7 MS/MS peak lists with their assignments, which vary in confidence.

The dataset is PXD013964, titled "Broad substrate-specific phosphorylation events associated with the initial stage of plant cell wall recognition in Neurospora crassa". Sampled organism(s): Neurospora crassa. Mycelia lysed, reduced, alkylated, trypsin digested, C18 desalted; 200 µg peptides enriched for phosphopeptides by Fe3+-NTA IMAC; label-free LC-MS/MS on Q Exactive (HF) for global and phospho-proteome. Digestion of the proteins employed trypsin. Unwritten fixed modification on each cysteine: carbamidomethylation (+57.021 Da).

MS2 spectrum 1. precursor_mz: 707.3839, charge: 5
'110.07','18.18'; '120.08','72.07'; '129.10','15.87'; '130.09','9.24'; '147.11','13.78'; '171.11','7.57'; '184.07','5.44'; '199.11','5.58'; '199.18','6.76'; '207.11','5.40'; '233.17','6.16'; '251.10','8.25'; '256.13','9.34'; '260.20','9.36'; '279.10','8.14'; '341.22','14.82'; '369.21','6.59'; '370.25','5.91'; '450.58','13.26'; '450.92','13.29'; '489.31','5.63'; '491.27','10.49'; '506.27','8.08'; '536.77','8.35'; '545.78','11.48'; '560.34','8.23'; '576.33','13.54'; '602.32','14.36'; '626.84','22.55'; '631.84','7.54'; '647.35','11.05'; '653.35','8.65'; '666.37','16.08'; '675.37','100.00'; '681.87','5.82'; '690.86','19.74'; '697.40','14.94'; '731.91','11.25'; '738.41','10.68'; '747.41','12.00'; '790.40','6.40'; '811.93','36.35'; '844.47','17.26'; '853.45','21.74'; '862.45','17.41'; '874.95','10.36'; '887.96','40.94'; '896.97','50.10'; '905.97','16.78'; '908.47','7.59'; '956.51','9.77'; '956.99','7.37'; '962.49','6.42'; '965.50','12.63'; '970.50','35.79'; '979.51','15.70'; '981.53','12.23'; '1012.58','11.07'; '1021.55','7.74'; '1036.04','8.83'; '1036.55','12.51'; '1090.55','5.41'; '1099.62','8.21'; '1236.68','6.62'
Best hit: SSASLRPLTVSHGSLETSFLIPTGLHFHATQLK
Posterior probability: 0.99
Next best: none
Annotation:
'110.07','18.18' immonium H; '120.08','72.07' immonium F; '129.10','15.87' y1-18; '130.09','9.24' y1-17; '147.11','13.78' y1; '171.11','7.57' int. GL; '184.07','5.44' unassigned; '199.11','5.58' int. PT; '199.18','6.76' unassigned; '207.11','5.40' unassigned; '233.17','6.16' unassigned; '251.10','8.25' unassigned; '256.13','9.34' int. PTG; '260.20','9.36' y2; '279.10','8.14' unassigned; '341.22','14.82' unassigned; '369.21','6.59' int. IPTG; '370.25','5.91' unassigned; '450.58','13.26' y12^3; '450.92','13.29' y12^3 isotope; '489.31','5.63' y4; '491.27','10.49' y8^2; '506.27','8.08' int. PTGLH; '536.77','8.35' unassigned; '545.78','11.48' unassigned; '560.34','8.23' y5; '576.33','13.54' y10^2; '602.32','14.36' b6; '626.84','22.55' y11^2; '631.84','7.54' unassigned; '647.35','11.05' b13^2; '653.35','8.65' unassigned; '666.37','16.08' y12-18^2; '675.37','100.00' y12^2; '681.87','5.82' b14-18^2; '690.86','19.74' b14^2; '697.40','14.94' y6; '731.91','11.25' y13^2; '738.41','10.68' b15-18^2; '747.41','12.00' b15^2; '790.40','6.40' unassigned; '811.93','36.35' b16^2; '844.47','17.26' y7; '853.45','21.74' b17-18^2; '862.45','17.41' b17^2; '874.95','10.36' unassigned; '887.96','40.94' unassigned; '896.97','50.10' b18-18^2; '905.97','16.78' b18^2; '908.47','7.59' unassigned; '956.51','9.77' unassigned; '956.99','7.37' unassigned; '962.49','6.42' unassigned; '965.50','12.63' unassigned; '970.50','35.79' b19-18^2; '979.51','15.70' b19^2; '981.53','12.23' y8; '1012.58','11.07' b10; '1021.55','7.74' unassigned; '1036.04','8.83' b20^2; '1036.55','12.51' b20^2 isotope; '1090.55','5.41' unassigned; '1099.62','8.21' b11; '1236.68','6.62' b12

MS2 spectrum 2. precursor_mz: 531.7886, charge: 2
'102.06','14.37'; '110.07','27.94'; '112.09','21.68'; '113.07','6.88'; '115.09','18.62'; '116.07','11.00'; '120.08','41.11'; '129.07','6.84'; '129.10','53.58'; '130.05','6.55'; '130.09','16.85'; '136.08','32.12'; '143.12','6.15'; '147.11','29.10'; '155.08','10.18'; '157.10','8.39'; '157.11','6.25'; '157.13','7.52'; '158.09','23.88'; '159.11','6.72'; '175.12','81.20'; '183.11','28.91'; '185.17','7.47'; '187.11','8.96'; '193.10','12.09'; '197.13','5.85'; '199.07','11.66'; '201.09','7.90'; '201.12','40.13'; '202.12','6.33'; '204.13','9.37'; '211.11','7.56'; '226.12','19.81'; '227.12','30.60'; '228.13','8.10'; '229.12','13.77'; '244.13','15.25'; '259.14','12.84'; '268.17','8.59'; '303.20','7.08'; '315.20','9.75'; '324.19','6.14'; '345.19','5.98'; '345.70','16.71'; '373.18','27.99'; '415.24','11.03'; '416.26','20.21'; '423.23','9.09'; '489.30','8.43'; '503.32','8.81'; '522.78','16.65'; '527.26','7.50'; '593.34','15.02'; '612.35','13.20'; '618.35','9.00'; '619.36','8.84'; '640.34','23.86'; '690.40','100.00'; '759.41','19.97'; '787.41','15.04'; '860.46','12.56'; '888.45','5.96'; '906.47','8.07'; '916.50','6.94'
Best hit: (ac)-SSRPGLFTR
Posterior probability: 0.99
Next best: none
Annotation:
'102.06','14.37' a1; '110.07','27.94' unassigned; '112.09','21.68' immonium R-17; '113.07','6.88' unassigned; '115.09','18.62' unassigned; '116.07','11.00' unassigned; '120.08','41.11' immonium F; '129.07','6.84' unassigned; '129.10','53.58' unassigned; '130.05','6.55' b1; '130.09','16.85' unassigned; '136.08','32.12' unassigned; '143.12','6.15' unassigned; '147.11','29.10' unassigned; '155.08','10.18' int. PG; '157.10','8.39' unassigned; '157.11','6.25' y1-18; '157.13','7.52' unassigned; '158.09','23.88' y1-17; '159.11','6.72' unassigned; '175.12','81.20' y1; '183.11','28.91' unassigned; '185.17','7.47' unassigned; '187.11','8.96' unassigned; '193.10','12.09' unassigned; '197.13','5.85' unassigned; '199.07','11.66' b2-18; '201.09','7.90' unassigned; '201.12','40.13' unassigned; '202.12','6.33' unassigned; '204.13','9.37' unassigned; '211.11','7.56' unassigned; '226.12','19.81' unassigned; '227.12','30.60' unassigned; '228.13','8.10' unassigned; '229.12','13.77' unassigned; '244.13','15.25' unassigned; '259.14','12.84' y2-17; '268.17','8.59' int. PGL; '303.20','7.08' unassigned; '315.20','9.75' unassigned; '324.19','6.14' unassigned; '345.19','5.98' a3; '345.70','16.71' y6^2; '373.18','27.99' b3; '415.24','11.03' y7-17^2; '416.26','20.21' unassigned; '423.23','9.09' y3; '489.30','8.43' unassigned; '503.32','8.81' unassigned; '522.78','16.65' prec-18^2; '527.26','7.50' b5; '593.34','15.02' y5; '612.35','13.20' a6; '618.35','9.00' unassigned; '619.36','8.84' unassigned; '640.34','23.86' b6; '690.40','100.00' y6; '759.41','19.97' a7; '787.41','15.04' b7; '860.46','12.56' unassigned; '888.45','5.96' unassigned; '906.47','8.07' unassigned; '916.50','6.94' y8-17

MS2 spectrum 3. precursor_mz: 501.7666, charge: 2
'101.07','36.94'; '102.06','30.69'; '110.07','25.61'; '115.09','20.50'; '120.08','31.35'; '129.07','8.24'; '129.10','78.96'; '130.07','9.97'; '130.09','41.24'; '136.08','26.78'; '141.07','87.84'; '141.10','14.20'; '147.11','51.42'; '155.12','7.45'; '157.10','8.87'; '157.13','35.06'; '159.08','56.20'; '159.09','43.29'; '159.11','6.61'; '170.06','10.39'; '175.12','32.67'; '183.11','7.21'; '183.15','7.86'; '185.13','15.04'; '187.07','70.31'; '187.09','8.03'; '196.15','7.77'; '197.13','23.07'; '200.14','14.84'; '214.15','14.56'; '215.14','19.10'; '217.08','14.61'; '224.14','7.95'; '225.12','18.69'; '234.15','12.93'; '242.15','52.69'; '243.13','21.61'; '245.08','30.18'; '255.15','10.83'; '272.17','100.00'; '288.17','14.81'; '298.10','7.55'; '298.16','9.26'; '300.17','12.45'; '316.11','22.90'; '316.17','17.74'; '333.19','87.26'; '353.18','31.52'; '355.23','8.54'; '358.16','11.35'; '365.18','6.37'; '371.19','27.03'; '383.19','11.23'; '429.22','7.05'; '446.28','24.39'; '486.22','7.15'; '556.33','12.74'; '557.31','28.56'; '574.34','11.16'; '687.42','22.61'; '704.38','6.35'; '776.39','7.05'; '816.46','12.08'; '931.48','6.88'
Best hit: ADELQIWK
Posterior probability: 0.99
Next best: none
Annotation:
'101.07','36.94' immonium Q; '102.06','30.69' immonium E; '110.07','25.61' unassigned; '115.09','20.50' unassigned; '120.08','31.35' unassigned; '129.07','8.24' unassigned; '129.10','78.96' y1-18; '130.07','9.97' unassigned; '130.09','41.24' y1-17; '136.08','26.78' unassigned; '141.07','87.84' unassigned; '141.10','14.20' unassigned; '147.11','51.42' y1; '155.12','7.45' unassigned; '157.10','8.87' unassigned; '157.13','35.06' unassigned; '159.08','56.20' a2; '159.09','43.29' immonium W; '159.11','6.61' unassigned; '170.06','10.39' unassigned; '175.12','32.67' unassigned; '183.11','7.21' unassigned; '183.15','7.86' unassigned; '185.13','15.04' unassigned; '187.07','70.31' b2; '187.09','8.03' unassigned; '196.15','7.77' unassigned; '197.13','23.07' unassigned; '200.14','14.84' unassigned; '214.15','14.56' unassigned; '215.14','19.10' unassigned; '217.08','14.61' unassigned; '224.14','7.95' unassigned; '225.12','18.69' unassigned; '234.15','12.93' unassigned; '242.15','52.69' unassigned; '243.13','21.61' unassigned; '245.08','30.18' unassigned; '255.15','10.83' unassigned; '272.17','100.00' unassigned; '288.17','14.81' unassigned; '298.10','7.55' b3-18; '298.16','9.26' unassigned; '300.17','12.45' unassigned; '316.11','22.90' b3; '316.17','17.74' y2-17; '333.19','87.26' y2; '353.18','31.52' int. ELQ-18; '355.23','8.54' int. LQI; '358.16','11.35' int. DEL; '365.18','6.37' unassigned; '371.19','27.03' int. ELQ; '383.19','11.23' unassigned; '429.22','7.05' unassigned; '446.28','24.39' y3; '486.22','7.15' int. DELQ; '556.33','12.74' y4-18; '557.31','28.56' y4-17; '574.34','11.16' y4; '687.42','22.61' y5; '704.38','6.35' unassigned; '776.39','7.05' unassigned; '816.46','12.08' y6; '931.48','6.88' y7

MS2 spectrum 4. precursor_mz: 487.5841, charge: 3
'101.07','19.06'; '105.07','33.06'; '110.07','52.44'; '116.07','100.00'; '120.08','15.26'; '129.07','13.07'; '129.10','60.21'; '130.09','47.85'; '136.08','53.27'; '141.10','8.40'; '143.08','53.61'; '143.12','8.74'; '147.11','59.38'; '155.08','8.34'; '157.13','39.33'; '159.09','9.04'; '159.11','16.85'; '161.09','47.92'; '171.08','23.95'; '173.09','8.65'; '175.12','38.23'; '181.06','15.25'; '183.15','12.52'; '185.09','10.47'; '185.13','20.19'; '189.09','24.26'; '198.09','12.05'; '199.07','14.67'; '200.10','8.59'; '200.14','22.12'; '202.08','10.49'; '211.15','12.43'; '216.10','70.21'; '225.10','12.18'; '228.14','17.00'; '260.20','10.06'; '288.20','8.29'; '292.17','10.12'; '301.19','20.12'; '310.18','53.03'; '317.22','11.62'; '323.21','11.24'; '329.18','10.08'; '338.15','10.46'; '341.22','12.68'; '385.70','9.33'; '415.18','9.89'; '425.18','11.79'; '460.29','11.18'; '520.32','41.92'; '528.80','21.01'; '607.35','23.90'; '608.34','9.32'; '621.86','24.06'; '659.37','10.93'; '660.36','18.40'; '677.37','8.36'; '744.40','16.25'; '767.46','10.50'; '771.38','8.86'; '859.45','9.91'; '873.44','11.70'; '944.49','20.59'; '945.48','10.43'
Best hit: STTNIAEHSPIYK
Posterior probability: 0.99
Next best: none
Annotation:
'101.07','19.06' unassigned; '105.07','33.06' unassigned; '110.07','52.44' immonium H; '116.07','100.00' unassigned; '120.08','15.26' unassigned; '129.07','13.07' unassigned; '129.10','60.21' y1-18; '130.09','47.85' y1-17; '136.08','53.27' immonium Y; '141.10','8.40' unassigned; '143.08','53.61' unassigned; '143.12','8.74' unassigned; '147.11','59.38' y1; '155.08','8.34' unassigned; '157.13','39.33' unassigned; '159.09','9.04' unassigned; '159.11','16.85' unassigned; '161.09','47.92' a2; '171.08','23.95' b2-18; '173.09','8.65' unassigned; '175.12','38.23' unassigned; '181.06','15.25' unassigned; '183.15','12.52' unassigned; '185.09','10.47' unassigned; '185.13','20.19' unassigned; '189.09','24.26' b2; '198.09','12.05' unassigned; '199.07','14.67' unassigned; '200.10','8.59' unassigned; '200.14','22.12' unassigned; '202.08','10.49' unassigned; '211.15','12.43' unassigned; '216.10','70.21' unassigned; '225.10','12.18' unassigned; '228.14','17.00' unassigned; '260.20','10.06' unassigned; '288.20','8.29' unassigned; '292.17','10.12' y2-18; '301.19','20.12' unassigned; '310.18','53.03' y2; '317.22','11.62' unassigned; '323.21','11.24' unassigned; '329.18','10.08' int. TNI; '338.15','10.46' int. AEH; '341.22','12.68' unassigned; '385.70','9.33' unassigned; '415.18','9.89' unassigned; '425.18','11.79' int. AEHS; '460.29','11.18' unassigned; '520.32','41.92' y4; '528.80','21.01' unassigned; '607.35','23.90' y5; '608.34','9.32' unassigned; '621.86','24.06' unassigned; '659.37','10.93' unassigned; '660.36','18.40' unassigned; '677.37','8.36' unassigned; '744.40','16.25' y6; '767.46','10.50' unassigned; '771.38','8.86' unassigned; '859.45','9.91' unassigned; '873.44','11.70' y7; '944.49','20.59' y8; '945.48','10.43' unassigned

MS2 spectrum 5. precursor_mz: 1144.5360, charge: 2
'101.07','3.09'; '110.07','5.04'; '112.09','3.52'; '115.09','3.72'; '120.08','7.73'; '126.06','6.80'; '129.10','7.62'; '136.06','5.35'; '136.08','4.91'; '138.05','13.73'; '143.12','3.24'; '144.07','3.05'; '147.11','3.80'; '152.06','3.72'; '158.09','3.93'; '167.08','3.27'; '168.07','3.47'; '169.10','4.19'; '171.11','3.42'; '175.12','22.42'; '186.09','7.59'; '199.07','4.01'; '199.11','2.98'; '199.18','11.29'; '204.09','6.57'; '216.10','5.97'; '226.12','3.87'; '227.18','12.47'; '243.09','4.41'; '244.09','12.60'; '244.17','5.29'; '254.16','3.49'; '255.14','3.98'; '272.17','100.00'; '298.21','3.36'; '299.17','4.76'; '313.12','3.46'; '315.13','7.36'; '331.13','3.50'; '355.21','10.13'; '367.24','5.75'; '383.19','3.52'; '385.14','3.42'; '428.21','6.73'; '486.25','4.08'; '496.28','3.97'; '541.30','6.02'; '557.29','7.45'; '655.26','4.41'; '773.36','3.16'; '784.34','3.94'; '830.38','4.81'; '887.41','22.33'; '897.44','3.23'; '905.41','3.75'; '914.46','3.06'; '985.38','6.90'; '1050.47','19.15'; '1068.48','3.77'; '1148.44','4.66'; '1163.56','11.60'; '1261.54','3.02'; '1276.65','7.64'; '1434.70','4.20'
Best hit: ILANESQSALLYGGSEAMT(ph)PR
Posterior probability: 0.99
Next best: none
Annotation:
'101.07','3.09' immonium Q; '110.07','5.04' unassigned; '112.09','3.52' immonium R-17; '115.09','3.72' unassigned; '120.08','7.73' unassigned; '126.06','6.80' unassigned; '129.10','7.62' unassigned; '136.06','5.35' unassigned; '136.08','4.91' immonium Y; '138.05','13.73' unassigned; '143.12','3.24' unassigned; '144.07','3.05' unassigned; '147.11','3.80' unassigned; '152.06','3.72' unassigned; '158.09','3.93' y1-17; '167.08','3.27' unassigned; '168.07','3.47' unassigned; '169.10','4.19' unassigned; '171.11','3.42' unassigned; '175.12','22.42' y1; '186.09','7.59' unassigned; '199.07','4.01' unassigned; '199.11','2.98' unassigned; '199.18','11.29' a2; '204.09','6.57' unassigned; '216.10','5.97' int. SQ; '226.12','3.87' unassigned; '227.18','12.47' b2; '243.09','4.41' unassigned; '244.09','12.60' int. NE; '244.17','5.29' unassigned; '254.16','3.49' unassigned; '255.14','3.98' y2-17; '272.17','100.00' y2; '298.21','3.36' b3; '299.17','4.76' int. LAN; '313.12','3.46' int. NES-18; '315.13','7.36' int. ANE; '331.13','3.50' int. NES; '355.21','10.13' y3-98; '367.24','5.75' unassigned; '383.19','3.52' unassigned; '385.14','3.42' unassigned; '428.21','6.73' int. LANE; '486.25','4.08' y4-98; '496.28','3.97' unassigned; '541.30','6.02' b5; '557.29','7.45' y5-98; '655.26','4.41' y5; '773.36','3.16' y7-98; '784.34','3.94' unassigned; '830.38','4.81' y8-98; '887.41','22.33' y9-98; '897.44','3.23' b9-17; '905.41','3.75' unassigned; '914.46','3.06' b9; '985.38','6.90' y9; '1050.47','19.15' y10-98; '1068.48','3.77' unassigned; '1148.44','4.66' y10; '1163.56','11.60' y11-98; '1261.54','3.02' y11; '1276.65','7.64' y12-98; '1434.70','4.20' y14-98

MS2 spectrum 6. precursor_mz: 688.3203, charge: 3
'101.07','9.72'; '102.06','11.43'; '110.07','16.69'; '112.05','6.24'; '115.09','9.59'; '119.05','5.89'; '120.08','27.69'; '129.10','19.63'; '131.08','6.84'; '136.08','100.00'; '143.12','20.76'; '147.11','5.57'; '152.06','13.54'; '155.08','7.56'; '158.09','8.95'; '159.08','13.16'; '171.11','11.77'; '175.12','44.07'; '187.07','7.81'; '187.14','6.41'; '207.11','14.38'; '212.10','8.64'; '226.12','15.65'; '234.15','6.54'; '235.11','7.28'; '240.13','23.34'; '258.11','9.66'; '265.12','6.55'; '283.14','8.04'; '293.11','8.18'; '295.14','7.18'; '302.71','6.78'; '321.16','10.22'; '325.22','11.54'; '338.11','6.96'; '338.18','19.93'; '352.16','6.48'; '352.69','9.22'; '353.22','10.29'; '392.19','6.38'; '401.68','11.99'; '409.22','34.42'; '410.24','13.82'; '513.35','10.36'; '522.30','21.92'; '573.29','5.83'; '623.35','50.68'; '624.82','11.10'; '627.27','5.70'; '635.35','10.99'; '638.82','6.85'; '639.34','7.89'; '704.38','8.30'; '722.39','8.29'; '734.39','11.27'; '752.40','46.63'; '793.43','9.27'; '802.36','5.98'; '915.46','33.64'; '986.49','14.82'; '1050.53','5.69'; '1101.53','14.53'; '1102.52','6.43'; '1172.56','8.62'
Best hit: AVS(ph)IGPQSAADAYETLAYR
Posterior probability: 0.98
Next best: none
Annotation:
'101.07','9.72' immonium Q; '102.06','11.43' immonium E; '110.07','16.69' unassigned; '112.05','6.24' unassigned; '115.09','9.59' unassigned; '119.05','5.89' unassigned; '120.08','27.69' unassigned; '129.10','19.63' unassigned; '131.08','6.84' int. SA-28; '136.08','100.00' immonium Y; '143.12','20.76' a2; '147.11','5.57' unassigned; '152.06','13.54' unassigned; '155.08','7.56' int. GP; '158.09','8.95' y1-17; '159.08','13.16' int. SA; '171.11','11.77' b2; '175.12','44.07' y1; '187.07','7.81' int. AD; '187.14','6.41' unassigned; '207.11','14.38' int. AY-28; '212.10','8.64' unassigned; '226.12','15.65' int. PQ; '234.15','6.54' unassigned; '235.11','7.28' int. AY; '240.13','23.34' b3-98; '258.11','9.66' int. AAD; '265.12','6.55' int. YE-28; '283.14','8.04' int. GPQ; '293.11','8.18' int. YE; '295.14','7.18' unassigned; '302.71','6.78' unassigned; '321.16','10.22' y2-17; '325.22','11.54' unassigned; '338.11','6.96' b3; '338.18','19.93' y2; '352.16','6.48' unassigned; '352.69','9.22' unassigned; '353.22','10.29' b4-98; '392.19','6.38' y3-17; '401.68','11.99' unassigned; '409.22','34.42' y3; '410.24','13.82' b5-98; '513.35','10.36' unassigned; '522.30','21.92' y4; '573.29','5.83' unassigned; '623.35','50.68' y5; '624.82','11.10' unassigned; '627.27','5.70' unassigned; '635.35','10.99' b7-98; '638.82','6.85' unassigned; '639.34','7.89' unassigned; '704.38','8.30' unassigned; '722.39','8.29' b8-98; '734.39','11.27' y6-18; '752.40','46.63' y6; '793.43','9.27' b9-98; '802.36','5.98' b8-18; '915.46','33.64' y7; '986.49','14.82' y8; '1050.53','5.69' b12-98; '1101.53','14.53' y9; '1102.52','6.43' unassigned; '1172.56','8.62' y10

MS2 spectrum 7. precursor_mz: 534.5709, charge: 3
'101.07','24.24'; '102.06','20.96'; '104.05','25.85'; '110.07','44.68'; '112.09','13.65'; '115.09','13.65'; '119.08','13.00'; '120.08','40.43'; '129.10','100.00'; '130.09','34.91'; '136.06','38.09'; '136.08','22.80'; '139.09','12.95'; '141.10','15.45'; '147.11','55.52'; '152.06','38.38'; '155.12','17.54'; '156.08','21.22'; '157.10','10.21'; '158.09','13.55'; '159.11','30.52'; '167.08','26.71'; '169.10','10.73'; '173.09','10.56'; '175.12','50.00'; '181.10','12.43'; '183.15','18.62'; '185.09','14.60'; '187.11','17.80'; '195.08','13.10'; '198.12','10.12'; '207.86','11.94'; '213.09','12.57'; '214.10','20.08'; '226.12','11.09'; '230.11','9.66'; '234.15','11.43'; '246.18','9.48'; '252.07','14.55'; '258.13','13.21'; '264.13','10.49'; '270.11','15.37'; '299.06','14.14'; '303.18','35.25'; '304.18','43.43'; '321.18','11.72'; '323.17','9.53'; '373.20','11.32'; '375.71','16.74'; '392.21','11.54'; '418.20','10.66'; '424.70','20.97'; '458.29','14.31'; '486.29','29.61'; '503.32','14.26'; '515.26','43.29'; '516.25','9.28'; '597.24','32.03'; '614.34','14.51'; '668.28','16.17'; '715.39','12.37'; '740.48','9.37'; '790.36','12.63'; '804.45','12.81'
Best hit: KS(ph)VDSLS(ph)PIPDAGR
Posterior probability: 0.45
Next best: KSVDS(ph)LS(ph)PIPDAGR [0.45]
Too few site-determining ions to place the modification firmly.
Annotation, assuming the first:
'101.07','24.24' unassigned; '102.06','20.96' unassigned; '104.05','25.85' unassigned; '110.07','44.68' unassigned; '112.09','13.65' immonium R-17; '115.09','13.65' unassigned; '119.08','13.00' unassigned; '120.08','40.43' unassigned; '129.10','100.00' unassigned; '130.09','34.91' unassigned; '136.06','38.09' unassigned; '136.08','22.80' unassigned; '139.09','12.95' unassigned; '141.10','15.45' unassigned; '147.11','55.52' unassigned; '152.06','38.38' unassigned; '155.12','17.54' unassigned; '156.08','21.22' unassigned; '157.10','10.21' unassigned; '158.09','13.55' y1-17; '159.11','30.52' unassigned; '167.08','26.71' unassigned; '169.10','10.73' unassigned; '173.09','10.56' unassigned; '175.12','50.00' y1; '181.10','12.43' unassigned; '183.15','18.62' unassigned; '185.09','14.60' unassigned; '187.11','17.80' unassigned; '195.08','13.10' unassigned; '198.12','10.12' b2-98; '207.86','11.94' unassigned; '213.09','12.57' unassigned; '214.10','20.08' unassigned; '226.12','11.09' unassigned; '230.11','9.66' unassigned; '234.15','11.43' unassigned; '246.18','9.48' unassigned; '252.07','14.55' unassigned; '258.13','13.21' y5^2; '264.13','10.49' unassigned; '270.11','15.37' unassigned; '299.06','14.14' unassigned; '303.18','35.25' y3; '304.18','43.43' unassigned; '321.18','11.72' unassigned; '323.17','9.53' unassigned; '373.20','11.32' unassigned; '375.71','16.74' unassigned; '392.21','11.54' unassigned; '418.20','10.66' y4; '424.70','20.97' unassigned; '458.29','14.31' unassigned; '486.29','29.61' unassigned; '503.32','14.26' unassigned; '515.26','43.29' y5; '516.25','9.28' unassigned; '597.24','32.03' unassigned; '614.34','14.51' unassigned; '668.28','16.17' unassigned; '715.39','12.37' unassigned; '740.48','9.37' unassigned; '790.36','12.63' unassigned; '804.45','12.81' unassigned